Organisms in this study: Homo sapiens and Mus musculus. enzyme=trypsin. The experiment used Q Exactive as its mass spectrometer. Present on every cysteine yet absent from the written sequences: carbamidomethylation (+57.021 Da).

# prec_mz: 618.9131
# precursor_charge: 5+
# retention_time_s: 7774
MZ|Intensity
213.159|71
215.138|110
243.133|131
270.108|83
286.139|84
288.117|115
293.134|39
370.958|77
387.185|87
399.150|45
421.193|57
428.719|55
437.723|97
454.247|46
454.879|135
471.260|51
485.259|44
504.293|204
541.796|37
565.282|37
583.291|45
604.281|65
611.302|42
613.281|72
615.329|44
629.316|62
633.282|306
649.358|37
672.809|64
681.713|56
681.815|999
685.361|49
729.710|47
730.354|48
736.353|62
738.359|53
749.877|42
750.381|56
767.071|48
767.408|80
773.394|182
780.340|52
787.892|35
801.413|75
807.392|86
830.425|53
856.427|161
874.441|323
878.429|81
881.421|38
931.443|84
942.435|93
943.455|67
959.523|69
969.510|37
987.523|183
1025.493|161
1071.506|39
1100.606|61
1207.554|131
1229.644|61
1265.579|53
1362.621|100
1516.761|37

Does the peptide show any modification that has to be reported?
No, there is none to report.

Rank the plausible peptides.
SRIFPGDTILETGEVIPPMKEFPDQHH
Assignment confidence: very high
Runners-up: -

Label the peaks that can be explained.
215.138 internal TI | 243.133 internal LE | 270.108 internal PGD | 286.139 internal GEV | 288.117 internal ETG | 293.134 y2 | 387.185 internal GDTI | 421.193 y3 | 428.719 b8-H2O++ | 437.723 b8++ | 454.247 internal PPMK | 454.879 y11+++ | 485.259 b9-H2O++ | 504.293 b4 | 541.796 b10-H2O++ | 583.291 internal PPMKE | 615.329 b11++ | 672.809 y11-H2O++ | 681.815 y11++ | 685.361 b13-H2O++ | 730.354 internal PPMKEF | 738.359 y12++ | 749.877 b14-H2O++ | 750.381 b14-H2O++ isotope | 773.394 b7 | 780.340 y6 | 787.892 y13++ | 856.427 b8-H2O | 874.441 b8 | 931.443 y16++ | 959.523 a9 | 969.510 b9-H2O | 987.523 b9 | 1100.606 b10 | 1229.644 b11 | 1265.579 y10 | 1362.621 y11 | 1516.761 b14
Probably mixed in: IVFAAGNFWGR, charge 2, m/z 619.33; its peaks: 213.159 b2 | 736.353 y6 | 807.392 y7 | 878.429 y8 | 1025.493 y9